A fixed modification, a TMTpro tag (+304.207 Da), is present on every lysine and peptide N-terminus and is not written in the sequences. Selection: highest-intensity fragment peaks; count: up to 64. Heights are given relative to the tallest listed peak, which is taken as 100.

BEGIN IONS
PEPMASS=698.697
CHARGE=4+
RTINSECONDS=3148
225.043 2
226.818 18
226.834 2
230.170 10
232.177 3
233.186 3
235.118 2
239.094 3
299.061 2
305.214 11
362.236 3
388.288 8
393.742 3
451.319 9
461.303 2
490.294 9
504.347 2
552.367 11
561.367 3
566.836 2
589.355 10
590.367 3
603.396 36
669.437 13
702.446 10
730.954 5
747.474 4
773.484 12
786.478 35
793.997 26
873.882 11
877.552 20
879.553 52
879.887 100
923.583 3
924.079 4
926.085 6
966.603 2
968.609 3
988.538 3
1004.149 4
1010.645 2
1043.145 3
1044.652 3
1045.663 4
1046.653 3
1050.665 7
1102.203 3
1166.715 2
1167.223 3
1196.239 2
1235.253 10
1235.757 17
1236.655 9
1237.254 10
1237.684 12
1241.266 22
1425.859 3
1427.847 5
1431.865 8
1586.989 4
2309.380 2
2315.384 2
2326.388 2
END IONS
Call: GQVLAKPGTIKPHTK
Confidence: 99%
Modifications: only the fixed ones
Theoretical neutral mass: 2790.7590 Da
Intensity explained: 33%
Bonds covered: 10 of 14
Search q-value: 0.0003
Observed mass: 2790.759 Da
Labelled peaks:
- b6++, 603.396
- y4, 786.478
- y9++, 793.997
- b11+++, 669.437
- b5, 773.484
- y2, 552.367
- tag ion, 305.214
- b4, 702.446
- y1, 451.319
- b2, 490.294
- b9++, 730.954
- y9, 1586.989
- y11++, 1045.663
- b13+++, 747.474
- b1, 362.236
- a3, 561.367
- y4++, 393.742
- y12++, 1102.203

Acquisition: Digestion enzyme: trypsin. Acquisition instrument: Orbitrap Fusion Lumos.